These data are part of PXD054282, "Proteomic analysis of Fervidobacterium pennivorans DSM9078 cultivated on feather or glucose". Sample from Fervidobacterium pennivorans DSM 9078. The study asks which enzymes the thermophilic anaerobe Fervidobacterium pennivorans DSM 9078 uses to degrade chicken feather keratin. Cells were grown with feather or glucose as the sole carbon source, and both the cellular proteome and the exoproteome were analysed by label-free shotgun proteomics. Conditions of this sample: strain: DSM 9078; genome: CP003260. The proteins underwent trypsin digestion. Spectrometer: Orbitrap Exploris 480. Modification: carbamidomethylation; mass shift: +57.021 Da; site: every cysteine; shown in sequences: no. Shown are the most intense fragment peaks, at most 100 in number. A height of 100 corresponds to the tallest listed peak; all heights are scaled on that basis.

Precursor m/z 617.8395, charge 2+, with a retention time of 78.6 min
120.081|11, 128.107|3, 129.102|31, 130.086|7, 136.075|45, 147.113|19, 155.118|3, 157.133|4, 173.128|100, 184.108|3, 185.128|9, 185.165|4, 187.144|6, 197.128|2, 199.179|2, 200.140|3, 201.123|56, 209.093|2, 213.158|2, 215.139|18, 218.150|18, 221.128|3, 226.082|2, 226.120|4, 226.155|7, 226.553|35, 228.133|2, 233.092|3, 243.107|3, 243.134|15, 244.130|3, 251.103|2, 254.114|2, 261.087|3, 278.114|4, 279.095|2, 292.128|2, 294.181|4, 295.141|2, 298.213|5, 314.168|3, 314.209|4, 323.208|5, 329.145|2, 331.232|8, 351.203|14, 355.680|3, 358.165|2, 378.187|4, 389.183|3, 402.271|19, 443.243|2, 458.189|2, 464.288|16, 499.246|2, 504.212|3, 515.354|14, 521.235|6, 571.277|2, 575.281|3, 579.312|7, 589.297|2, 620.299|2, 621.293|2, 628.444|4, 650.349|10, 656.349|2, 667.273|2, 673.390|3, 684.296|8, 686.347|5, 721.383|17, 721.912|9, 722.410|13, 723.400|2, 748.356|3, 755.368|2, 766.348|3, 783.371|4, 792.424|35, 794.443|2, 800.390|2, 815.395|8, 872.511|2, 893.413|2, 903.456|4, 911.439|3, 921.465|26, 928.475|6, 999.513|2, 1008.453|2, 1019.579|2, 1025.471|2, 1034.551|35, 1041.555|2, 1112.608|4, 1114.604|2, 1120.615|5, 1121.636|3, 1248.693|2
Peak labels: {"173.128": "a(2)", "201.123": "b(2)", "792.424": "y(8)", "1034.551": "y(10)", "129.102": "y(1)-H2O", "921.465": "y(9)", "147.113": "y(1)", "215.139": "internal LE-CO", "721.383": "y(7)", "464.288": "y(4)", "243.134": "internal LE", "351.203": "y(3)", "120.081": "imm. F", "650.349": "y(6)", "130.086": "y(1)-NH3", "579.312": "y(5)", "903.456": "y(9)-H2O", "185.165": "internal VL-CO", "314.209": "b(3)", "294.181": "y(2)", "314.168": "internal LEA", "213.158": "internal VL", "329.145": "internal AAAD"}
Suggested sequence: TVLEAAADLGFK
Chance of being right: 99%
Close rivals: nothing close
PTMs: none | Molecular formula: C56H91N13O18 | Calculated monoisotopic mass: 1233.6605 Da | Explained intensity: 53% | Bonds covered: 10 of 11 | Organism: Fervidobacterium pennivorans | Order not fixed by the main ion series: T1-V2